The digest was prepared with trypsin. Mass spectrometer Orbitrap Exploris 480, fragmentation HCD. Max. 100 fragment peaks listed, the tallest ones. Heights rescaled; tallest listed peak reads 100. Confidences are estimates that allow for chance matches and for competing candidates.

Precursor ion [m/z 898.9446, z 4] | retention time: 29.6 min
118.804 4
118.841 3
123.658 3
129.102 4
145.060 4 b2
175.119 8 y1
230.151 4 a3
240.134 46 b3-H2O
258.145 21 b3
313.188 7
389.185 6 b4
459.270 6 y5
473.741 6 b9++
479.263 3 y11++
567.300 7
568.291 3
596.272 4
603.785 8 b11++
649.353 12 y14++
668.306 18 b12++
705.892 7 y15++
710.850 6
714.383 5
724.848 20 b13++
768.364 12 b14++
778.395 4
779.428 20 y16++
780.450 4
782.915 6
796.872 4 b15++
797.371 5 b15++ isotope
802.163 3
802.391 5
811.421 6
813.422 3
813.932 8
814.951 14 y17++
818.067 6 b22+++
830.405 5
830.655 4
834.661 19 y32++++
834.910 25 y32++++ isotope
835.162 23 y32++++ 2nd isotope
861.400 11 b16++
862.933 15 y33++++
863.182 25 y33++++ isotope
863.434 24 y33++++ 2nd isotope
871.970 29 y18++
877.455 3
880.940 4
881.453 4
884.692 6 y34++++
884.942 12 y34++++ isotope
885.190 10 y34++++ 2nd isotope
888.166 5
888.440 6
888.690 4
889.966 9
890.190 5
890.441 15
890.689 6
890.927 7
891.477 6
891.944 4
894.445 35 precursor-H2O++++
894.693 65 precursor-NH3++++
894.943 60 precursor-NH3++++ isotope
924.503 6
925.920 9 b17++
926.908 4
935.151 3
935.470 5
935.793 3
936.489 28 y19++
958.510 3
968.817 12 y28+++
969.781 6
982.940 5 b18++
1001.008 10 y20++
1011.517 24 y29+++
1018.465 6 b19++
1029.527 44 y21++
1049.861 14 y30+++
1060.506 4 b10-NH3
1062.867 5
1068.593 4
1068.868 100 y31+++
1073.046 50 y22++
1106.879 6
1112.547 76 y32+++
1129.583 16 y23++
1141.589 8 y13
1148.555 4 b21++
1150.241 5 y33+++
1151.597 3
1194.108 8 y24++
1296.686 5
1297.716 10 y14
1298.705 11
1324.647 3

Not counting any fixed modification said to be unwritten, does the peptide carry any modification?
No, nothing to report.

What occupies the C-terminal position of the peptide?
Arginine, symbol R.

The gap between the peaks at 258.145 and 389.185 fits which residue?
Measured gap 131.040 versus residue mass 131.040: a match to methionine (M).

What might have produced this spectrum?
1) GSIMGDKTRMEELSGEENAFIRPSPSGGSLGGVAR - very high